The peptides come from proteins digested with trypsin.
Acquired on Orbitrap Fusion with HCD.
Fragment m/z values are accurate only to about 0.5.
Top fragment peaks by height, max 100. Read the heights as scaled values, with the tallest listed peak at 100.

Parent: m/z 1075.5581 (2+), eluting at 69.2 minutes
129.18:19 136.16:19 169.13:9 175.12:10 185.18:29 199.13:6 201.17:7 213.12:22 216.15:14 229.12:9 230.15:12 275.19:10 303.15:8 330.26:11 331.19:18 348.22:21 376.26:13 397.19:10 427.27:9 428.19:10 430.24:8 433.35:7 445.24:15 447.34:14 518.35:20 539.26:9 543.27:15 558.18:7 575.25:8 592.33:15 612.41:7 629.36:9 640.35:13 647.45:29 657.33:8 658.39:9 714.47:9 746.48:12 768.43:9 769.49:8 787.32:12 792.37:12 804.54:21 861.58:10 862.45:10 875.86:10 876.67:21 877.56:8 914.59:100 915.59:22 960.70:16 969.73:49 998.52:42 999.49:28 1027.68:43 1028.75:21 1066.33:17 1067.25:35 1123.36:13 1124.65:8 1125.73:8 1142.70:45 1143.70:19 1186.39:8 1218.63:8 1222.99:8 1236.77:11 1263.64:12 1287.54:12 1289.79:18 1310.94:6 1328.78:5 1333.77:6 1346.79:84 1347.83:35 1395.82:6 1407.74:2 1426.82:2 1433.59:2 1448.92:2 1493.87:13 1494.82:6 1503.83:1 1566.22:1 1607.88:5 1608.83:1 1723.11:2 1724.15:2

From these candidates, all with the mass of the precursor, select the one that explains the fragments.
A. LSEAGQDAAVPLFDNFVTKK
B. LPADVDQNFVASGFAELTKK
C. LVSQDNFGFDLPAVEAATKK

(C)

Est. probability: 99%
Explained peaks: y9 (914.59) | y13 (1346.79) | y18^2 (969.73) | y11 (1142.70) | y10 (1027.68) | y13 iso1 (1347.83) | a2 (185.18) | y6 (647.45) | b2 (213.12) | y9 iso1 (915.59) | y10 iso1 (1028.75) | b7 or y15^2 (804.54) | y5 (518.35) | y1-H2O (129.18) | y11 iso1 (1143.70) | y12 (1289.79) | y18-H2O^2 (960.70) | b5 (543.27) | y4 (447.34) | y14 (1493.87) | b6-NH3 (640.35) | y3 (376.26) | y7 (746.48) | b11 (1236.77) | b4 (428.19) | y2 (275.19) | b8 (861.58) | a6 (629.36) | b11-H2O (1218.63) | y4-NH3 (430.24) | b6 (657.33) | y11-H2O (1124.65) | b12 (1333.77) | y14 iso1 (1494.82) | y13-H2O (1328.78) | y15 (1607.88) | b14 (1503.83) | y15 iso1 (1608.83)